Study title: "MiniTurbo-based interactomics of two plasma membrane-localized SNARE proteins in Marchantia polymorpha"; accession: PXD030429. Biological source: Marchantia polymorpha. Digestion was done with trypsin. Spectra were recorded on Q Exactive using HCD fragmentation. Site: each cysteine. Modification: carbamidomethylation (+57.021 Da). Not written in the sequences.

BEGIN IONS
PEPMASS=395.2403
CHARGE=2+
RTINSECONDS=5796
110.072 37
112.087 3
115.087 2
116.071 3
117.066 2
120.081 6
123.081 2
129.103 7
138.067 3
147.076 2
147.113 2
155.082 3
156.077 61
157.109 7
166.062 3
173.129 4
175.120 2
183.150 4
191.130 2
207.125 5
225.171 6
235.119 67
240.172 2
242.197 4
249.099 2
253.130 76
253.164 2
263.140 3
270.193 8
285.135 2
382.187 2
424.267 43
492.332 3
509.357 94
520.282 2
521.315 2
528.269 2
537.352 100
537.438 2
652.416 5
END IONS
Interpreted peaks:
ion	m/z
y1 +H	156.077
y2 +P	253.130
b2 +RI	270.193
b4 +PG	424.267
b5 +I	537.352
y1-H2O	138.067
y2-H2O	235.119
b2-NH3	253.164
a2	242.197
a5	509.357
int PG	155.082
immonium H	110.072
immonium R-NH3	112.087
Best match: RIPGIPH
Confidence: very likely
PTMs: none
Elemental formula: C36H60N12O8
Calculated mass: 788.4657 Da
Precursor mass error: +0.4 ppm
Bonds covered: 4 of 6
Peptide ends: one end was not made by the enzyme
Residues the ladder does not order: R1-I2, P3-G4